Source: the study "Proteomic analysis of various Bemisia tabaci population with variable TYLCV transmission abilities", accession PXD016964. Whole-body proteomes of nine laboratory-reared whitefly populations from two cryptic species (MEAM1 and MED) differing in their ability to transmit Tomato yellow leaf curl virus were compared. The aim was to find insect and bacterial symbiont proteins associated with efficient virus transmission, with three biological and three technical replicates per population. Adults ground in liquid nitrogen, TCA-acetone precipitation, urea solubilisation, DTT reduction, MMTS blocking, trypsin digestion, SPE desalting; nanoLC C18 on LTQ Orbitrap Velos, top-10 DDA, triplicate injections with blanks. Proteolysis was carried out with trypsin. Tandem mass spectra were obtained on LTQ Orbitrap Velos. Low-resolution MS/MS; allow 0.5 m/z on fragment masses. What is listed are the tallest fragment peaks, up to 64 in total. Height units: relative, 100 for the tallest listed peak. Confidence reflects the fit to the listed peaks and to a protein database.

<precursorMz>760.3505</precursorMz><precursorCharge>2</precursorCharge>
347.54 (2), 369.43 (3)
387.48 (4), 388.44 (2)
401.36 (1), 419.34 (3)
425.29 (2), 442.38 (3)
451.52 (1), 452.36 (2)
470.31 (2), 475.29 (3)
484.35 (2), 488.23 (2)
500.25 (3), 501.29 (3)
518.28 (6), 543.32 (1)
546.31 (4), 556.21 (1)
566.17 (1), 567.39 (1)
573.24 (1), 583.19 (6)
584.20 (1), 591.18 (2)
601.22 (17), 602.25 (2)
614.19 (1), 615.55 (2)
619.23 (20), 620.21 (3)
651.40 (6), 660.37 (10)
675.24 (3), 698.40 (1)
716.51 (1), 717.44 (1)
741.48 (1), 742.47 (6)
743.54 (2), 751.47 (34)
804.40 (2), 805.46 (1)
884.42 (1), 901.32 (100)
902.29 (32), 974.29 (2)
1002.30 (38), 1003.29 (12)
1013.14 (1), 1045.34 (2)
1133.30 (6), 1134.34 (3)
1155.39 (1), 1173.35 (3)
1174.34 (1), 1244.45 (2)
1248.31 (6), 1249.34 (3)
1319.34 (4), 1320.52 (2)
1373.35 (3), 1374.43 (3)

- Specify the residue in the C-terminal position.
  That is lysine (K).

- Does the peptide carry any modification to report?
  No modifications to list.

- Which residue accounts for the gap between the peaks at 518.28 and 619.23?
  The spacing comes out at 100.95. That corresponds to threonine (T), residue mass 101.05.

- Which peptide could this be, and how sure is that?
  SLADMTPEEAQAEK, 0.99

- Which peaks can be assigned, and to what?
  [(475.29, "y4"), (546.31, "y5"), (675.24, "y6"), (901.32, "y8"), (1002.30, "y9"), (1133.30, "y10"), (1248.31, "y11"), (1319.34, "y12"), (660.37, "y12 2+"), (518.28, "b5"), (619.23, "b6"), (1173.35, "b11"), (1373.35, "b13"), (500.25, "b5-H2O"), (601.22, "b6-H2O"), (751.47, "precursor-H2O 2+"), (602.25, "b6-H2O 13C"), (620.21, "b6 13C"), (902.29, "y8 13C"), (1003.29, "y9 13C"), (1134.34, "y10 13C"), (1174.34, "b11 13C"), (1249.34, "y11 13C"), (1320.52, "y12 13C"), (1374.43, "b13 13C")]

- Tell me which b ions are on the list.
  b5, b6, b11 and b13.